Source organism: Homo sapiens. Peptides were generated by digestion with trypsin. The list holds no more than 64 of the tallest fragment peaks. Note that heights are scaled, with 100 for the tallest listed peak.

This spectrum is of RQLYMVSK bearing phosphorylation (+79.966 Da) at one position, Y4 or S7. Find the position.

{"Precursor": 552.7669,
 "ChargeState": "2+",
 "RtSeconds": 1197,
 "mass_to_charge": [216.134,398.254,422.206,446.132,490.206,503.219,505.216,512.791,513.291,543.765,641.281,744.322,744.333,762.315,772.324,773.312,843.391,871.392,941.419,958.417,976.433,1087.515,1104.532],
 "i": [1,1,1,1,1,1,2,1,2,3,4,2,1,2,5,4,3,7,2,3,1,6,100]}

With the modification on Y4 there is a fit to b4 at 641.281, b5 at 772.324 and b6 at 871.392; with it on S7 there is not. RQLY(+79.97)MVSK, with Y4 as the site.

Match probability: 99%
Assignments: b3 (398.254), b4 (641.281), b5 (772.324), b6 (871.392), b7 (958.417), y2-18 (216.134), a5 (744.333), a6 (843.391), p-18^2+ (543.765), p (1104.532)